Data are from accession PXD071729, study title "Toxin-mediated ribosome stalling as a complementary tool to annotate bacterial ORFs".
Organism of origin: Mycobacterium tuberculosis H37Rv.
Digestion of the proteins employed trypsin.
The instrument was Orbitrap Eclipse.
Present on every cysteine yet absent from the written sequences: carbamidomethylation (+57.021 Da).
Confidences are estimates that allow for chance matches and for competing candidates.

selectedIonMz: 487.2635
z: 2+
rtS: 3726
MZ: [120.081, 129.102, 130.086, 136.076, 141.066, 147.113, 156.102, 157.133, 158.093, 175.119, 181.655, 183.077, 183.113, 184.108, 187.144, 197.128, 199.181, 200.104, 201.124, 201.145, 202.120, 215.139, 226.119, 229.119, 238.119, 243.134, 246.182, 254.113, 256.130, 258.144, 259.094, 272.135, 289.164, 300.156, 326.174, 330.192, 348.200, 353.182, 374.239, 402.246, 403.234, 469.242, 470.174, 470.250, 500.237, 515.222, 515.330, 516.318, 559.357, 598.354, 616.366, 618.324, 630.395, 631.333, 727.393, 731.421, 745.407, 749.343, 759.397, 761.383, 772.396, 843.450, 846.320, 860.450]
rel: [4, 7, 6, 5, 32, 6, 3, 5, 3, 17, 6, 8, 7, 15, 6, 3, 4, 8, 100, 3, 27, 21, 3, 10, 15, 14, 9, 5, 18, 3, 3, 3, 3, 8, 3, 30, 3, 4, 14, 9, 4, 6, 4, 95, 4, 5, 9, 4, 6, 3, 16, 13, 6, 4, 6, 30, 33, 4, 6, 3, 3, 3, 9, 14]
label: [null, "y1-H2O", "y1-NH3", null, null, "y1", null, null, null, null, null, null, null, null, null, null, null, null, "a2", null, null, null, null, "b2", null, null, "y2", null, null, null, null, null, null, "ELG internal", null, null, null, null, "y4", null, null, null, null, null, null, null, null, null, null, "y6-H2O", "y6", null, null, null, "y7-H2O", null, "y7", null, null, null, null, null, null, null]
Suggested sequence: DLEELGAVK, secure
PTMs: none
Theoretical neutral mass: 972.5128 Da
Backbone bonds with an ion: 5 of 8
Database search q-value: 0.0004
Protein match: Arginine repressor (argR, P9WPY9)
Position in protein: 59-67
Taxon: Mycobacterium tuberculosis
Neutral mass: 972.512 Da
Order taken from the database: D1-L2, E4-L5, G6-A7